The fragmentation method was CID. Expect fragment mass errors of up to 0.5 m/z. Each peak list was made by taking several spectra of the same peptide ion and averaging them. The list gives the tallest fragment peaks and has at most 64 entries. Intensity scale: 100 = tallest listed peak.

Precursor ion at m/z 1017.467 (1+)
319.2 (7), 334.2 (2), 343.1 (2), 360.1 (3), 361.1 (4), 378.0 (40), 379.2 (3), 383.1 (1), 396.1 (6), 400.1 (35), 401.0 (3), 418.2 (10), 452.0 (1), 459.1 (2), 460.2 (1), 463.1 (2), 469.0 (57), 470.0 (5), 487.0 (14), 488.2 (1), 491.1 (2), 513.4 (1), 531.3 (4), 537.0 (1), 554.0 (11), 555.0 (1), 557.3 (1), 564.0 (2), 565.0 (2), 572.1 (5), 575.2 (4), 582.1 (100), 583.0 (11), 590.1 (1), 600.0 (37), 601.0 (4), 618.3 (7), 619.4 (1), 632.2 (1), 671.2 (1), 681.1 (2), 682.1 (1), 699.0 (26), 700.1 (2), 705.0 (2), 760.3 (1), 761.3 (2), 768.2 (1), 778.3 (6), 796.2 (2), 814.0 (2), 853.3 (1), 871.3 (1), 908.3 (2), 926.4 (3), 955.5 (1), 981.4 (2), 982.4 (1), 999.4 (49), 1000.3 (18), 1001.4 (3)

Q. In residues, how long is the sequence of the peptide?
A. It has 9 residues.

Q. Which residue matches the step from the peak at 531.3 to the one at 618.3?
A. Gap of 87.0 observed, consistent with residue mass 87.0 for serine (S).

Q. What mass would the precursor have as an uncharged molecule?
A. The value is 1016.460 Da, the product of (m/z − 1.00728) and 1.

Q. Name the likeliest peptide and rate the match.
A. {"Q(-17.03)QC(+57.02)SLVDGK": 0.99}

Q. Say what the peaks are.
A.
y4+: 418.2
y5+: 531.3
y6+: 618.3
y7+: 778.3
b3+: 400.1
b4+: 487.0
b4-H2O+: 469.0
b5-H2O+: 582.1
prec-H2O+: 999.4
b3+ isotope: 401.0
b4-H2O+ isotope: 470.0
b5-H2O+ isotope: 583.0
y6+ isotope: 619.4

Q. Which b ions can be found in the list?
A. b3 and b4.

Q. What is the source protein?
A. Glucose-1-phosphatase (agp, P19926), residues 200 to 208.